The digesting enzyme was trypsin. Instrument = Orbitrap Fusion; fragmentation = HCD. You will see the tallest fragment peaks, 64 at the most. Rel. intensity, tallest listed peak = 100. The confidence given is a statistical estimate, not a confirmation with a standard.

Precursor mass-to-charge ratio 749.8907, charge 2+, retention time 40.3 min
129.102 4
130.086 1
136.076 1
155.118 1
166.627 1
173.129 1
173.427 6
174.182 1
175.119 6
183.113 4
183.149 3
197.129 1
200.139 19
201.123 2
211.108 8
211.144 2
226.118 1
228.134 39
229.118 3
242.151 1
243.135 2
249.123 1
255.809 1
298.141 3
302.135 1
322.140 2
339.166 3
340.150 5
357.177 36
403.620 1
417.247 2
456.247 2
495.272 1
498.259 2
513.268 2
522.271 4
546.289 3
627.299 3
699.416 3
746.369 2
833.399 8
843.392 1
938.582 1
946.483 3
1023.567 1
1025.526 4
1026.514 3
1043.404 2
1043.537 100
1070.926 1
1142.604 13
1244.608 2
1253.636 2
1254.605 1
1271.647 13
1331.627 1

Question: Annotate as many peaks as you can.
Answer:
- 175.119: y1
- 417.247: y3
- 546.289: y4
- 746.369: y6
- 833.399: y7
- 946.483: y8
- 1043.537: y9
- 522.271: y9(2+)
- 1142.604: y10
- 1271.647: y11
- 228.134: b2
- 357.177: b3
- 456.247: b4
- 1025.526: y9-18
- 1026.514: y9-17
- 513.268: y9-18(2+)
- 1253.636: y11-18
- 211.108: b2-17
- 339.166: b3-18
- 340.150: b3-17
- 200.139: a2
- 173.129: int. LS-28
- 183.113: int. LS-18
- 183.149: int. PL-28
- 197.129: int. VP
- 201.123: int. LS
- 211.144: int. PL
- 229.118: int. EV
- 243.135: int. LE
- 498.259: int. PLSAE
- 627.299: int. PLSAEE

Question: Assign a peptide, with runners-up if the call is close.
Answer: NLEVPLSAEELER (99%)

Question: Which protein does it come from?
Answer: Valine--tRNA ligase, mitochondrial (BVRB_8g188100, A0A0J8BVA5, Beta vulgaris), residues 12 to 24 (shared; other genes: 1).